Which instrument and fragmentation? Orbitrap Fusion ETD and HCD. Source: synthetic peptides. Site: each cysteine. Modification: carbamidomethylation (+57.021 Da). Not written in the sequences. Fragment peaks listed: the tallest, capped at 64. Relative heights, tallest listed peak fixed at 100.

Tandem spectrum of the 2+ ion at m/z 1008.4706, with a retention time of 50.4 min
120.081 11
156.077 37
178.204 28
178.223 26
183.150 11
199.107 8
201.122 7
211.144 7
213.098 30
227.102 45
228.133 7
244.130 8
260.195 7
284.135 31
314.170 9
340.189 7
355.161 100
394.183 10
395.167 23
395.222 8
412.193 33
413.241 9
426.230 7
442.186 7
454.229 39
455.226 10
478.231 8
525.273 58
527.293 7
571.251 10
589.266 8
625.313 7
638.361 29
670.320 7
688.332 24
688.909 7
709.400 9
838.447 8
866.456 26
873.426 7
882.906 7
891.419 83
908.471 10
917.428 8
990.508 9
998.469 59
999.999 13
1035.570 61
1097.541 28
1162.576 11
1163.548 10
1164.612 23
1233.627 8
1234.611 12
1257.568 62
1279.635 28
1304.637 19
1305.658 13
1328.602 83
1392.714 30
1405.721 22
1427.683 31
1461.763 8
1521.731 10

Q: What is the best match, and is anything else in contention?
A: FSPEQVACVCEALLQAGH
Reliability: confident, 99%

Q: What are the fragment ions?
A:
m/z 120.081: imm F
m/z 156.077: y1
m/z 199.107: internal-PE-28
m/z 213.098: y2
m/z 227.102: internal-PE
m/z 228.133: internal-QV
m/z 284.135: y3
m/z 314.170: internal-EAL
m/z 355.161: internal-PEQ
m/z 394.183: y4-18
m/z 395.167: y4-17
m/z 412.193: y4
m/z 454.229: internal-PEQV
m/z 455.226: internal-PEQV+i
m/z 525.273: y5
m/z 571.251: b5-18
m/z 589.266: b5
m/z 638.361: y6
m/z 670.320: b6-18
m/z 688.332: b6
m/z 709.400: y7
m/z 838.447: y8
m/z 882.906: y16-17(2+)
m/z 891.419: y16(2+)
m/z 998.469: y9
m/z 1097.541: y10
m/z 1257.568: y11
m/z 1328.602: y12
m/z 1427.683: y13

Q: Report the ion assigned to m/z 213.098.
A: Peak m/z 213.098 -> y2: the last 2 residues (GH), charge 1+.

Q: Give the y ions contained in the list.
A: y1, y2, y3, y4, y5, y6, y7, y8, y9, y10, y11, y12, y13 and y16.